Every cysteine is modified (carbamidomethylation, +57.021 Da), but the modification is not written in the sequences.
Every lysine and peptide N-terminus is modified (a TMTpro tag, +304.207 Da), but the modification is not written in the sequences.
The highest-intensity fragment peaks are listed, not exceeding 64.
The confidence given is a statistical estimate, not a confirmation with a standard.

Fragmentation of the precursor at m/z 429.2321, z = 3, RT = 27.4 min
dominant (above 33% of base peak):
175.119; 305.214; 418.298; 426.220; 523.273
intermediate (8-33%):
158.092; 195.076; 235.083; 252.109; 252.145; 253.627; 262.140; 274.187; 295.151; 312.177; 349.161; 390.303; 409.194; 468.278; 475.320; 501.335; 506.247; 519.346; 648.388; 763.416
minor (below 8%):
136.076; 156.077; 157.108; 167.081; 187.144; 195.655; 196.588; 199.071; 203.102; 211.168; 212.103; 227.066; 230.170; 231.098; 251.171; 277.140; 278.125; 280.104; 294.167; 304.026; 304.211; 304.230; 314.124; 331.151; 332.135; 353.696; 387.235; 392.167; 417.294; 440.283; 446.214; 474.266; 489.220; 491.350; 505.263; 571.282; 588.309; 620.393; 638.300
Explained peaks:
175.119 → y1 +R
312.177 → y2 +H
426.220 → y3 +N
523.273 → y4 +P
262.140 → y4 2+
638.300 → y5 +D
418.298 → b1 +L
519.346 → b2 +T
648.388 → b3 +E
763.416 → b4 +D
157.108 → y1-H2O
158.092 → y1-NH3
294.167 → y2-H2O
295.151 → y2-NH3
409.194 → y3-NH3
505.263 → y4-H2O
506.247 → y4-NH3
253.627 → y4-NH3 2+
501.335 → b2-H2O
390.303 → a1
491.350 → a2
620.393 → a3
203.102 → internal TE-CO
212.103 → internal PN
231.098 → internal TE
252.109 → internal NH
349.161 → internal PNH
305.214 → cleaved tag
Peptide matches:
  LTEDPNHR | 99%
Elemental formula: C48[13C]7H89N15[15N]2O18; Monoisotopic mass: 1284.6747 Da; Matched intensity: 76%; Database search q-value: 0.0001; Measured neutral mass: 1284.674 Da; Order taken from the database: none

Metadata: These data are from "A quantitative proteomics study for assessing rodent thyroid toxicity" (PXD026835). organism=Rattus norvegicus. Sample details: strain: Wistar (RjHan:WI), male; material: liver; fraction: 2. The protease here was trypsin. The fragmentation method was HCD, and the measurements were made on Q Exactive HF.